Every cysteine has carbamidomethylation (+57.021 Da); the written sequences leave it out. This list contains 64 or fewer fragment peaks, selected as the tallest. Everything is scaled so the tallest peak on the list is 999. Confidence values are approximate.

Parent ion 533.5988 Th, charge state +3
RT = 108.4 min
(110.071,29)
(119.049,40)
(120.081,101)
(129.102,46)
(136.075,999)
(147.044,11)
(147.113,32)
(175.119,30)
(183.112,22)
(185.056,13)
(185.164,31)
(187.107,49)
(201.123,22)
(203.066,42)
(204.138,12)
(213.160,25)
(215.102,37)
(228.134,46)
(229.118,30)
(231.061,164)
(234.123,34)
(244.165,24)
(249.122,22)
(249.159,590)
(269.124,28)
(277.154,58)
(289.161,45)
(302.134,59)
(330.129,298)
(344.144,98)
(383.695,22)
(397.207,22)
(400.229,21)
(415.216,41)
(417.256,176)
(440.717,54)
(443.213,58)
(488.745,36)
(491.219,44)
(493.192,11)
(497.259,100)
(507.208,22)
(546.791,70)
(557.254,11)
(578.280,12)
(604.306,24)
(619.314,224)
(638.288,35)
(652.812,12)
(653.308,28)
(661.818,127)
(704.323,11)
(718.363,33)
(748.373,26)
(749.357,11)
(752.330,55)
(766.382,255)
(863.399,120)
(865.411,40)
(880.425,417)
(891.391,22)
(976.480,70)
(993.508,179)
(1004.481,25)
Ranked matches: {"YIDDVLNFSDNRK": 0.99}
Mods: none | Elemental formula: C70H107N19O24 | Calculated mass: 1597.7736 Da | Explained intensity: 87% | Bond coverage: 10 of 12 | Neutral mass: 1597.775 Da | Order not fixed by the main ion series: S9-D10, N11-R12
Matched peaks: y1 147.113; y3 417.256; y5 619.314; y6 766.382; y6 2+ 383.695; y7 880.425; y7 2+ 440.717; y8 993.508; y8 2+ 497.259; y9 2+ 546.791; y10 2+ 604.306; y11 2+ 661.818; y12 2+ 718.363; b2 277.154; b4 507.208; y1-H2O 129.102; y3-NH3 400.229; y6-H2O 748.373; y6-NH3 749.357; y7-NH3 863.399; y8-NH3 976.480; y8-NH3 2+ 488.745; y11-H2O 2+ 652.812; y11-NH3 2+ 653.308; a2 249.159; int(SD-H2O) 185.056; int(VL-CO) 185.164; int(DV-CO) 187.107; int(ID-CO) 201.123; int(SD) 203.066; int(VL) 213.160; int(DV) 215.102; int(LN) 228.134; int(ID) 229.118; int(DD) 231.061; int(DDV) 330.129; int(IDD) 344.144; int(IDDV) 443.213; imm(F) 120.081; imm(Y) 136.075

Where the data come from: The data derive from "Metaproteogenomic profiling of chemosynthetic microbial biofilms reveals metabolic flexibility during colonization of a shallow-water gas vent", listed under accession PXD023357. The sample was digested using trypsin.